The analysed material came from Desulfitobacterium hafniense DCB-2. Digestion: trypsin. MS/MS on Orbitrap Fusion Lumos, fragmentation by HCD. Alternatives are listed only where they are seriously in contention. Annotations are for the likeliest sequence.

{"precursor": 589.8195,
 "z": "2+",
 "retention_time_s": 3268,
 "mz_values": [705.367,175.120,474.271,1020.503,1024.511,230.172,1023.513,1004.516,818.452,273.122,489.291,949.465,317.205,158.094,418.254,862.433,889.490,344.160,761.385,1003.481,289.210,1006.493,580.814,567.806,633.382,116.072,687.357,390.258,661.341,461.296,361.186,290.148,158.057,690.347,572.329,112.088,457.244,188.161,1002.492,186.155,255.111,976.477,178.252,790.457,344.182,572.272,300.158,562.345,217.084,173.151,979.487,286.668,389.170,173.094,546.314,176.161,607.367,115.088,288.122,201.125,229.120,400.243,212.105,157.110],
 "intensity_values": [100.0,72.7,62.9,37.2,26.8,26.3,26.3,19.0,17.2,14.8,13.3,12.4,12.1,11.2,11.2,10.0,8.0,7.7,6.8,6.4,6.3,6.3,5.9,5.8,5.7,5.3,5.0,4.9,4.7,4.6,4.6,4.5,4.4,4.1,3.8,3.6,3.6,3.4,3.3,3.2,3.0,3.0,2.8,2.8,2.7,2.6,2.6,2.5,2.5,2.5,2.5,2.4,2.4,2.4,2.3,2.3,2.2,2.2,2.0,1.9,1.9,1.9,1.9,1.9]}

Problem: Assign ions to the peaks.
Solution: y1 175.12, y2 290.15, y3 361.19, y4 474.27, y6 690.35, y7 761.39, y8 862.43, b1 317.21, b2 418.25, b3 489.29, b5 705.37, b6 818.45, b7 889.49, b8 1004.52, y1-H2O 157.11, y1-NH3 158.09, y2-NH3 273.12, y3-NH3 344.16, y4-NH3 457.24, y5-NH3 572.27, b2-H2O 400.24, b4-H2O 572.33, b5-H2O 687.36, a1 289.21, a2 390.26, a3 461.30, a6 790.46, parent-H2O^2 580.81, internal TA 173.09, internal DL-CO 201.13, internal TD 217.08, internal DL 229.12, internal ATD 288.12, internal DLA 300.16, internal TATD 389.17, imm(R-NH3) 112.09, cleaved tag 230.17

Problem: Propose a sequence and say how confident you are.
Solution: [TMT6plex]-STATDLADR [near certain, 99%]

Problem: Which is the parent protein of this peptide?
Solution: Transcriptional regulator, MarR family (Dhaf_4406, B8FVK9), residues 66 to 74.

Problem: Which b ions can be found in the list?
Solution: b1, b2, b3, b5, b6, b7 and b8.

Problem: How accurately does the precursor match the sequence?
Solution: Since the calculated m/z is 589.8144, the error works out to +8.7 ppm.

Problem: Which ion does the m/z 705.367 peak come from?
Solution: That's b5 at m/z 705.367, in other words the first 5 residues (STATD), charge 1+.